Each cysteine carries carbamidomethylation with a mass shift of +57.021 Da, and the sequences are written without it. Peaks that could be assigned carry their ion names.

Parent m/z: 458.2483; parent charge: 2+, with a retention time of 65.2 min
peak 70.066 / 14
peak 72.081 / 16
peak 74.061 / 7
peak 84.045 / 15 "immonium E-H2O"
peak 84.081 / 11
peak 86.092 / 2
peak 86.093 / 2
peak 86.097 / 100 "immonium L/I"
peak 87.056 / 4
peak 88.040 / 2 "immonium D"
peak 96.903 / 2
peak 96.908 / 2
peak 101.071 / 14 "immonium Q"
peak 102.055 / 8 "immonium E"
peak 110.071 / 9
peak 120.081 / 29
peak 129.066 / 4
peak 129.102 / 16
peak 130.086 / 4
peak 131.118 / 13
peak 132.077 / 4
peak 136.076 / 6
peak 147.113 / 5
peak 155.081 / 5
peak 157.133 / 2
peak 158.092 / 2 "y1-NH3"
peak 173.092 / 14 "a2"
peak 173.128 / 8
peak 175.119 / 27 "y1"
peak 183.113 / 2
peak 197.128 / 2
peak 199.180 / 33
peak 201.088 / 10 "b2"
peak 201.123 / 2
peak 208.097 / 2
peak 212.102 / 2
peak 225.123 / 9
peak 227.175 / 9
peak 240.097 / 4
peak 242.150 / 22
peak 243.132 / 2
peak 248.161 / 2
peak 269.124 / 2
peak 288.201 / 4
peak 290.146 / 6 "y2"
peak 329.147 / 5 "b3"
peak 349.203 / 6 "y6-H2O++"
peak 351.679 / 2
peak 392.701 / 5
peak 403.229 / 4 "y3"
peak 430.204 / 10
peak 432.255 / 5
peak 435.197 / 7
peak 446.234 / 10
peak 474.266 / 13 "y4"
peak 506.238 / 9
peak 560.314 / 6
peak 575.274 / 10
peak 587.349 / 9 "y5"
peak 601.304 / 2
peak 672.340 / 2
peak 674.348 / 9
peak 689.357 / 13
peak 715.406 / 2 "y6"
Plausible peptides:
* AEQLAIDR, very strong, 99%
Modified residues: none
Error: -0.1 ppm
Bond coverage: 6 of 7
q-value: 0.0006
Precursor neutral mass: 914.482 Da

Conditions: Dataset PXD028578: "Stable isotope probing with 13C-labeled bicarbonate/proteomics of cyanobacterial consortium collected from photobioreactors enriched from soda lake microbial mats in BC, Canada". Stable isotope probing with 13C-bicarbonate combined with metaproteomics was used to follow carbon transfer from the cyanobacterium Candidatus Phormidium alkaliphilum to heterotrophic members of an alkaliphilic soda-lake consortium. Cultures from a stirred photobioreactor received 2% 13C bicarbonate under a 16:8 h light:dark cycle. Samples were taken initially and at the end of each day and night over two days. Experimental condition: organism: cyanobacterial consortium (Candidatus Phormidium alkaliphilum with heterotrophic bacteria); material: cell pellet; treatment: 13C-bicarbonate (2% 13C); setting: stirred photobioreactor, 16:8 h light:dark. The digest was prepared with trypsin. Precursors were fragmented using HCD; instrument: Q Exactive.